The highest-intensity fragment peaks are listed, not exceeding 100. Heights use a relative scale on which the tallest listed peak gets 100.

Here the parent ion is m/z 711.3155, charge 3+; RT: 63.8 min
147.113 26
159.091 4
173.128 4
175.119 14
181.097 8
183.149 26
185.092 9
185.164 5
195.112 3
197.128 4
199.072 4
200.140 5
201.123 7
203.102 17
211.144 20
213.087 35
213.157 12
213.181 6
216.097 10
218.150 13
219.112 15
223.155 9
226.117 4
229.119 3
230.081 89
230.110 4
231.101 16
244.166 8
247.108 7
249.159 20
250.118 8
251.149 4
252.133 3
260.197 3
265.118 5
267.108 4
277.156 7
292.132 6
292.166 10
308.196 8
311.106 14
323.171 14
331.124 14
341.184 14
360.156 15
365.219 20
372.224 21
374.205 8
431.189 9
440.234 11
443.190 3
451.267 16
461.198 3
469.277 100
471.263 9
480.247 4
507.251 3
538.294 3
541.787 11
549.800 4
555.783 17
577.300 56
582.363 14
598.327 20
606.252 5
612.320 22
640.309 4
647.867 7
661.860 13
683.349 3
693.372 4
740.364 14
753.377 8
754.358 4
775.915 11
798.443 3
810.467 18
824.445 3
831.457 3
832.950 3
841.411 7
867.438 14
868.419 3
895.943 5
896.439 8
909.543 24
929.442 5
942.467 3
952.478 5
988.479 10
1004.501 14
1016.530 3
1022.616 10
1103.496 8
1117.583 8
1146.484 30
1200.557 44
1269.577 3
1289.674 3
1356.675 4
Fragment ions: 147.113 = y1 +K | 218.150 = y2 +A | 365.219 = y3 +F | 480.247 = y4 +D | 577.300 = y5 +P | 740.364 = y6 +Y | 841.411 = y7 +T | 988.479 = y8 +F | 1103.496 = y9 +D | 1200.557 = y10 +P | 311.106 = b2 +YM[+15.9949] | 200.140 = y2-H2O | 201.123 = y2-NH3 | 247.108 = b2-CH4SO
Ranked matches: {"YM[+15.9949]TDNYKPDFTYPDFAK": "secure"}
Molecular formula: C99H134N20O31S
Matched intensity: 20%
Protein match: alpha-L-fucosidase (DPMN_005268, A0A9D4MPY1)
Protein's organism: Dreissena polymorpha

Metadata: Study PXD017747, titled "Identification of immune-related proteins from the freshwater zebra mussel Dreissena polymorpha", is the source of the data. The biological source of the sample is Dreissena polymorpha. Proteins were proteolysed with trypsin. Acquired on Q Exactive HF.